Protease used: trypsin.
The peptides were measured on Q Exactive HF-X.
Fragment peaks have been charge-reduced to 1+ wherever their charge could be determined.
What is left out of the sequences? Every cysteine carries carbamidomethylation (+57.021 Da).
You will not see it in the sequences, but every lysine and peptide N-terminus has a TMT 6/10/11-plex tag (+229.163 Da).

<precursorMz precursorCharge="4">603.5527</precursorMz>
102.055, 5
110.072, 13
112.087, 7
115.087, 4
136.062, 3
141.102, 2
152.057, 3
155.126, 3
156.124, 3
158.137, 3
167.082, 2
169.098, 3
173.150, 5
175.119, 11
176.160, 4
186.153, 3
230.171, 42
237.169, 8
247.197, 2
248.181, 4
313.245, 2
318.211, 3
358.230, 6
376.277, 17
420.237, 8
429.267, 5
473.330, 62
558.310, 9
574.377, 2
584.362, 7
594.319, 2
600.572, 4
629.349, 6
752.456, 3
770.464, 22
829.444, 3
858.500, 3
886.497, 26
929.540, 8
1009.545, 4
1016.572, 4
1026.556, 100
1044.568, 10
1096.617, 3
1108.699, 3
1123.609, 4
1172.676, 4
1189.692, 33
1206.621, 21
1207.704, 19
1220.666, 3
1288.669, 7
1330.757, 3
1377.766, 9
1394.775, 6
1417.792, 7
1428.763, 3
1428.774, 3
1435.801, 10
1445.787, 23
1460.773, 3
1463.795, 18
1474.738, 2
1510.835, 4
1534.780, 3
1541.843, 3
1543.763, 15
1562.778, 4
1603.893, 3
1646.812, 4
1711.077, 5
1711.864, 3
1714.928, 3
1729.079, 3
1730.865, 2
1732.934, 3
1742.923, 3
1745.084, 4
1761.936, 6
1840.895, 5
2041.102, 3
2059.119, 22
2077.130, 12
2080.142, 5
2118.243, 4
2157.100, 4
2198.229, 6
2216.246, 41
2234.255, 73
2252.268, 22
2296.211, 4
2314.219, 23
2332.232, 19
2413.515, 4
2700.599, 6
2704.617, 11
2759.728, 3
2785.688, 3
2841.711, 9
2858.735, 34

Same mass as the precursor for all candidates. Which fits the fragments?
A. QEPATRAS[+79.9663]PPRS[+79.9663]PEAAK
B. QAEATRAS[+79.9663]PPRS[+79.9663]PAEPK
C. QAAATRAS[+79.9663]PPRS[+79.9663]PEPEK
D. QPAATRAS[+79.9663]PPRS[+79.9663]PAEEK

B; QAEATRAS[+79.9663]PPRS[+79.9663]PAEPK. The b and y ion matches total 2 for A, 10 for B, 3 for C and 2 for D.

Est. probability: 0.98
Peak labels: imm. E (102.055) | imm. R-NH3 (112.087) | cleaved tag (230.171) | y2++ (237.169) | b1+ (358.230) | y1+ (376.277) | b2+ (429.267) | y2+ (473.330) | b3+ (558.310) | y3-H2O+ (584.362) | b4+ (629.349) | y5-H2O+ (752.456) | y5+ (770.464) | a6+ (858.500) | b6+ (886.497) | b8-H3PO4+ (1026.556) | b9-H3PO4+ (1123.609) | y9-H3PO4+ (1189.692) | b10-H3PO4+ (1220.666) | b11+ (1474.738) | b12-H3PO4+ (1543.763) | b14-H3PO4+ (1711.864) | b15-H3PO4+ (1840.895)